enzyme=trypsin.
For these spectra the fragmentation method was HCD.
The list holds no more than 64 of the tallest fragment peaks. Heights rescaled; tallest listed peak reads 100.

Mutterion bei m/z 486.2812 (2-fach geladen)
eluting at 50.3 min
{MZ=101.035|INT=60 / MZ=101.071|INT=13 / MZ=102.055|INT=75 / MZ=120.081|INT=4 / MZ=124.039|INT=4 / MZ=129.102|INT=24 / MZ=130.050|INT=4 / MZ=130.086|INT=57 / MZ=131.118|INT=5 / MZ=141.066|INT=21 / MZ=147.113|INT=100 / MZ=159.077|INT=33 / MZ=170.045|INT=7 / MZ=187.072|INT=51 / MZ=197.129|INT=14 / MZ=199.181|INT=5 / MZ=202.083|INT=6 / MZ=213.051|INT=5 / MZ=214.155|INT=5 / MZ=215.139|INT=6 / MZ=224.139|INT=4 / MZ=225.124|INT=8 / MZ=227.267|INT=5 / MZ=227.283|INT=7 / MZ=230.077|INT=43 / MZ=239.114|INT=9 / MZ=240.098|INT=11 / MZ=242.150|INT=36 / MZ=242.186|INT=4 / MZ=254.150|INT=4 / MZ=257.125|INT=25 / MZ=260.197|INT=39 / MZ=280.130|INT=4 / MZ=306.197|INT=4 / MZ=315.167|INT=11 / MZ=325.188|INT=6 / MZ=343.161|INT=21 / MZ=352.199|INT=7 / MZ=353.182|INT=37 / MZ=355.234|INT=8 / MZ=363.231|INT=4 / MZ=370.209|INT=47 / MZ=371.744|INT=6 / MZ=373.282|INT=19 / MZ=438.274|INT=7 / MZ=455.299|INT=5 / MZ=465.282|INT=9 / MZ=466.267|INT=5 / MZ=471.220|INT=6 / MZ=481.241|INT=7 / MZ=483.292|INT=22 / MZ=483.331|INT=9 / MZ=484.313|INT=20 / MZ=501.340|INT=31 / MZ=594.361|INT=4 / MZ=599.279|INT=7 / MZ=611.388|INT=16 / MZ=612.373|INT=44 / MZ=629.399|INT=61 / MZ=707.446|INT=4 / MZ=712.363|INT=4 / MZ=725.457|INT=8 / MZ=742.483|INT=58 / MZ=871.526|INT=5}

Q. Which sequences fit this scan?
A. [Carbamyl]-GELQQLIK [probable]

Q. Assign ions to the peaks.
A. {"147.113": "y1+", "260.197": "y2+", "373.282": "y3+", "501.340": "y4+", "629.399": "y5+", "742.483": "y6+", "371.744": "y6++", "871.526": "y7+", "101.035": "b1+", "230.077": "b2+", "343.161": "b3+", "471.220": "b4+", "599.279": "b5+", "712.363": "b6+", "129.102": "y1-H2O+", "130.086": "y1-NH3+", "242.186": "y2-H2O+", "483.331": "y4-H2O+", "484.313": "y4-NH3+", "612.373": "y5-NH3+", "725.457": "y6-NH3+", "363.231": "y6-NH3++", "202.083": "a2+", "315.167": "a3+", "214.155": "internal LQ-CO", "242.150": "internal LQ", "257.125": "internal QQ", "355.234": "internal QLI", "370.209": "internal LQQ", "483.292": "internal LQQL", "101.071": "imm(Q)", "102.055": "imm(E)"}

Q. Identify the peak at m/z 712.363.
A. m/z 712.363, ion b6+, the first 6 residues (GELQQL), charge 1+.